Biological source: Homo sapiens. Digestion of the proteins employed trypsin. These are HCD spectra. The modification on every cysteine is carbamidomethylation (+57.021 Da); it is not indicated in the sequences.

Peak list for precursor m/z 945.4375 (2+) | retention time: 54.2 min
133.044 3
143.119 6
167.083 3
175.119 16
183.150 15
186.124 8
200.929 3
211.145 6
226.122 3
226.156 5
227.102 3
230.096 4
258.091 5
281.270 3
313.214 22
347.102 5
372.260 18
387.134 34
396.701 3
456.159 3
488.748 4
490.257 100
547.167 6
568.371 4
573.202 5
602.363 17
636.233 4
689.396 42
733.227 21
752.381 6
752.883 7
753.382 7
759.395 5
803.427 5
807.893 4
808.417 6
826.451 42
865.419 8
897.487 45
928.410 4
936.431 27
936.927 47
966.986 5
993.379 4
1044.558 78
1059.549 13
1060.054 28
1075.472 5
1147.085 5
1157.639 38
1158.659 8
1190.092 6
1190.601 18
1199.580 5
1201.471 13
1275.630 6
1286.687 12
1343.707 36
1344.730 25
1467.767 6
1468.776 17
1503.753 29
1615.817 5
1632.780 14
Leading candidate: CPECGEIFAHSSNLLR - 99%
Molecular formula: C79H124N24O26S2
Calculated monoisotopic mass: 1888.8560 Da
Bond coverage: 12 of 15
Protein: Zinc finger protein 263 (ZNF263, O14978)
Residues: 492-507
Organism: Homo sapiens
Neutral mass: 1888.860 Da
Order taken from the database: S12-L15
Assigned peaks: 175.119: y1 | 602.363: y5 | 689.396: y6 | 826.451: y7 | 897.487: y8 | 1044.558: y9 | 1157.639: y10 | 1286.687: y11 | 1343.707: y12 | 1503.753: y13 | 752.381: y13 2+ | 1632.780: y14 | 865.419: y15 2+ | 258.091: b2 | 387.134: b3 | 547.167: b4 | 733.227: b6 | 993.379: b8 | 1201.471: b10 | 807.893: y14-H2O 2+ | 133.044: a1 | 230.096: a2 | 936.431: parent-H2O 2+ | 936.927: parent-NH3 2+ | 227.102: int(PE) | 347.102: int(ECG) | 752.883: y13 2+ isotope | 753.382: y13 2+ 2nd isotope